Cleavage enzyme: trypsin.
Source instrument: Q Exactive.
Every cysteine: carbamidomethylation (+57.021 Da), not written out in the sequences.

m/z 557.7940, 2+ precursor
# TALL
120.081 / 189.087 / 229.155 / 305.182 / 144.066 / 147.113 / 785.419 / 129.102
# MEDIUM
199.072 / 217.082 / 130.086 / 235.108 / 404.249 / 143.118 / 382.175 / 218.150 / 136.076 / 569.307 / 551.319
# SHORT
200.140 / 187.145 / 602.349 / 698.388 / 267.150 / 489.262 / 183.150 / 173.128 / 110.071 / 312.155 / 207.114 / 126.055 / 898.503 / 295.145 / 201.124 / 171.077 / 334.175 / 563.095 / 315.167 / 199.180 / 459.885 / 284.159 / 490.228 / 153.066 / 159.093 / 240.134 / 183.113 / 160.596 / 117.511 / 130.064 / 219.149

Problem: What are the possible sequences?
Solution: DTLSFFVSAK
Assignment confidence: near certain

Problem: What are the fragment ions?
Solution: 120.081 immonium F, 129.102 y(1)-H2O, 130.086 y(1)-NH3, 147.113 y(1), 189.087 a(2), 199.072 b(2)-H2O, 200.140 y(2)-H2O, 201.124 y(2)-NH3, 207.114 internal SF-CO, 217.082 b(2), 218.150 y(2), 235.108 internal SF, 267.150 internal FF-CO, 295.145 internal FF, 305.182 y(3), 312.155 b(3)-H2O, 334.175 internal FVS, 382.175 internal SFF, 404.249 y(4), 551.319 y(5), 698.388 y(6), 785.419 y(7), 898.503 y(8)

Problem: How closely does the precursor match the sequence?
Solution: Theory gives m/z 557.7926; the error is then +2.5 ppm.

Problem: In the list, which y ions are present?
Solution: y1, y2, y3, y4, y5, y6, y7 and y8.

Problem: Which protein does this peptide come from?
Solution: PilZ domain-containing protein (TPE_2379, S6A1R1, Treponema pedis), residues 93 to 102.